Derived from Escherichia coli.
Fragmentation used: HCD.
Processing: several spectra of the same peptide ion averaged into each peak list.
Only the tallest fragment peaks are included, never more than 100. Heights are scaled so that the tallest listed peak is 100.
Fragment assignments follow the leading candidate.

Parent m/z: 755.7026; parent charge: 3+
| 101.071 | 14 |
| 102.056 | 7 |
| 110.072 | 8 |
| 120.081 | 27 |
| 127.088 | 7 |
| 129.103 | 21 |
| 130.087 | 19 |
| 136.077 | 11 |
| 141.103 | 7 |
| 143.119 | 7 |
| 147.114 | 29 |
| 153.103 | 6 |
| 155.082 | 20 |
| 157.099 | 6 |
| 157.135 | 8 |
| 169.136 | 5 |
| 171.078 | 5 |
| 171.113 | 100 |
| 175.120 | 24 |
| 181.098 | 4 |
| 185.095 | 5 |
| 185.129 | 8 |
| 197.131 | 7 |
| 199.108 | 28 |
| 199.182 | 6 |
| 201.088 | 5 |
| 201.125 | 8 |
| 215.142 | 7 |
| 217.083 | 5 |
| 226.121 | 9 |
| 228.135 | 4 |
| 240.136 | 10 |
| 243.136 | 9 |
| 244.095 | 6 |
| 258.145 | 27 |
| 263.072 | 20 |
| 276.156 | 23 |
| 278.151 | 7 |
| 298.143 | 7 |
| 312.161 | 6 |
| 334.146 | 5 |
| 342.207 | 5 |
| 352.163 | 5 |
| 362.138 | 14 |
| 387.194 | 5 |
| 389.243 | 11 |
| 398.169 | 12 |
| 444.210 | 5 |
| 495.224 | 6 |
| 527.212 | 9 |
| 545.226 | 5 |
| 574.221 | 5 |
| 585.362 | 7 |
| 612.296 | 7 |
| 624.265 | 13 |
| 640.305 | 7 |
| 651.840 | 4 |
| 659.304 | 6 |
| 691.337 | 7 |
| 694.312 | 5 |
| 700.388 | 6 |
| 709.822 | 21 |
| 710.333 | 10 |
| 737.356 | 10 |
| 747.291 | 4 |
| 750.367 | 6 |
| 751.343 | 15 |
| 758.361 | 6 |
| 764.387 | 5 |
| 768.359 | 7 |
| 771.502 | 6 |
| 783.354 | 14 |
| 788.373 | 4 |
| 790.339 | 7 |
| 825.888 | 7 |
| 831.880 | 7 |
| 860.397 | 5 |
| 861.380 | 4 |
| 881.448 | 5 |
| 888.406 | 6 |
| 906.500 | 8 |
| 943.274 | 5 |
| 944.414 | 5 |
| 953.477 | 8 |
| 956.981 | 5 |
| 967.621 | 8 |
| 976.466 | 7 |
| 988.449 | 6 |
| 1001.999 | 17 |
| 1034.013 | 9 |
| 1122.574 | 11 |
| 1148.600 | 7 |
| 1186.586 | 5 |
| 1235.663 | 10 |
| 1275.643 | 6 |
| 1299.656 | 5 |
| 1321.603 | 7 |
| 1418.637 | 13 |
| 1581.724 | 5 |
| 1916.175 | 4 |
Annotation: 101.07: Q immonium; 102.06: E immonium; 129.10: y1-H2O+; 130.09: y1-NH3+; 147.11: y1+; 171.11: a2+; 181.10: b2-H2O+; 199.11: b2+; 226.12: internal-PGA; 244.10: internal-AGD; 258.15: y2-H2O+; 276.16: y2+; 278.15: b3-H2O+; 389.24: y3+; 398.17: internal-PGAGD; 495.22: internal-PPGAGD; 585.36: y5-CH4SO+; 700.39: y6-CH4SO+; 747.29: b8+; 764.39: y6+; 860.40: b9+; 956.98: y17++; 976.47: y18-H2O++; 988.45: b10+; 1002.00: y19-CH4SO++; 1034.01: y19++
Assignment: TPPGAGDEIQLTDAIDM[+15.9949]LIEK, carrying a sodium ion in place of a proton (+21.982 Da) at an undetermined site, probability 0.90
Source protein: UTP--glucose-1-phosphate uridylyltransferase (galU, P0AEP3)
Protein positions: 231-251